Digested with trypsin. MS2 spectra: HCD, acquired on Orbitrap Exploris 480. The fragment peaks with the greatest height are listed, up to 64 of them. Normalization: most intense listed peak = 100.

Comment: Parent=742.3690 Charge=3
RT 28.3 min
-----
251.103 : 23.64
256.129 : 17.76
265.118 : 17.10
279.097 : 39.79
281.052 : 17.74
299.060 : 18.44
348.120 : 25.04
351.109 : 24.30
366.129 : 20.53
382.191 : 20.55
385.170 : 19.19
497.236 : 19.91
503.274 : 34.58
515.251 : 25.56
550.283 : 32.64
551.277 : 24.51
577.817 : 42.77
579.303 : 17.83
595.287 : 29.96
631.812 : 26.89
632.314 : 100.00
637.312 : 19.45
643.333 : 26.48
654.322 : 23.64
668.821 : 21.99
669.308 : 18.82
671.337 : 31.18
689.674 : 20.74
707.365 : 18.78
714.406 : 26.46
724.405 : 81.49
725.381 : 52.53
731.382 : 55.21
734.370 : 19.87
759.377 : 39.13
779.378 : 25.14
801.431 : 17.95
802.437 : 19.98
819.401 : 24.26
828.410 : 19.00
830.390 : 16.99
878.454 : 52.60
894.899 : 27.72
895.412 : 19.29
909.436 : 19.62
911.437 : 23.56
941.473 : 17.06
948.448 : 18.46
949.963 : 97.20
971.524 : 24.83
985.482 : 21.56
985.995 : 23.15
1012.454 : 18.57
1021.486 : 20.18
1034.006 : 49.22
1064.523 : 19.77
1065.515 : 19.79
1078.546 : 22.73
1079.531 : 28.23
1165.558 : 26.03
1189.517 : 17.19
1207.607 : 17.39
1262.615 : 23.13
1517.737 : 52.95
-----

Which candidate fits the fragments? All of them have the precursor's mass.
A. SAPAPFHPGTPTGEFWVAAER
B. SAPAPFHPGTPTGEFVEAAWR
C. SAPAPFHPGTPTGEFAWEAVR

Answer B: SAPAPFHPGTPTGEFVEAAWR. In terms of matched b and y ions, the counts are 12 for A, 14 for B and 12 for C.

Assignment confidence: 0.90
Labelled peaks: 256.129 [b3], 382.191 [PFH internal], 385.170 [PTGE internal], 503.274 [y4], 631.812 [y11^2+], 632.314 [y5], 637.312 [PFHPGT internal], 689.674 [y19^3+], 731.382 [y6], 759.377 [y14^2+], 878.454 [y7], 949.963 [y17^2+], 985.482 [y18^2+], 1034.006 [y19^2+], 1064.523 [y9], 1165.558 [y10], 1262.615 [y11], 1517.737 [y14]